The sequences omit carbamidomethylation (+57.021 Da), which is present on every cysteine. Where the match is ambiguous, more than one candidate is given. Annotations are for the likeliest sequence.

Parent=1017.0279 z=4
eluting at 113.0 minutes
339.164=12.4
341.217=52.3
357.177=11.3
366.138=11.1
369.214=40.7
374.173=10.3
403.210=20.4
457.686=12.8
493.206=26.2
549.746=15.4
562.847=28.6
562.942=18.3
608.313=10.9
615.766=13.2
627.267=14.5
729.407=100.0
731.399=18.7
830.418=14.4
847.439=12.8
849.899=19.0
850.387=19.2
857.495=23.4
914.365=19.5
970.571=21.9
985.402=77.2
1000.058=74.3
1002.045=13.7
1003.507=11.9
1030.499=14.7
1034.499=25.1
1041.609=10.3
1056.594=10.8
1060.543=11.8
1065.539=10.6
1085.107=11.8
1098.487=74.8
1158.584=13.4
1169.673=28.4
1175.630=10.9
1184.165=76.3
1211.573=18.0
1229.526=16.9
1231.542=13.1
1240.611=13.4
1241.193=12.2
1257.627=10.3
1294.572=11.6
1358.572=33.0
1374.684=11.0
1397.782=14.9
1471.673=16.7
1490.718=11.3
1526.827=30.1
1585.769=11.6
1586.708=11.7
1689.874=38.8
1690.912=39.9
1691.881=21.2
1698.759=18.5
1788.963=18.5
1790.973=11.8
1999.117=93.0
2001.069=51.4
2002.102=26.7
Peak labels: y(3)+ +PMR = 403.210, y(6)+ +PTK = 729.407, y(7)+ +K = 857.495, y(8)+ +L = 970.571, y(9)+ +A = 1041.609, y(10)+ +Q = 1169.673, y(12)+ +LD = 1397.782, y(13)+ +E = 1526.827, y(14)+ +Y = 1689.874, y(15)+ +V = 1788.963, y(17)+ +PI = 1999.117, y(17)++ = 1000.058, y(18)++ +I = 1056.594, y(19)++ +G = 1085.107, y(21)++ +PT = 1184.165, b(8)+ = 914.365, b(8)++ = 457.686, b(9)+ +A = 985.402, b(9)++ = 493.206, b(10)+ +I = 1098.487, b(10)++ = 549.746, b(11)+ +M = 1229.526, b(12)+ +E = 1358.572, b(13)+ +L = 1471.673, b(15)+ +NL = 1698.759, b(15)++ = 849.899, y(21)-NH3++ = 1175.630, b(12)-CH4SO+ = 1294.572, int. ELN-H2O = 339.164, int. LNL = 341.217, int. ELN = 357.177, int. LPTG = 369.214, int. IME = 374.173
Match: HLEGM[Oxidation]SDQAIMELNLPTGIPIVYELDQALKPTKPMR (98%)
PTMs: oxidation on M5; Chemical formula: C179H294N46O55S3; Calculated monoisotopic mass: 4064.0785 Da; Explained intensity: 67%; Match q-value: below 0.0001; Protein: Phosphoglycerate mutase (JEQ12_008136, A0A835ZX50); Protein positions: 196-231; Organism: Ovis aries; Order not shown by the fragments: H1-Q8, N14-L15, P16-T17, P20-I21, L25-D26, P31-K33, P34-R36

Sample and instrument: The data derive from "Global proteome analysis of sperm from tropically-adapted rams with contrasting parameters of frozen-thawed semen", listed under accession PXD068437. The origin of the sample is Ovis aries. The sample: strain: hair sheep. Digestion protease: trypsin. Recorded on Q Exactive Plus.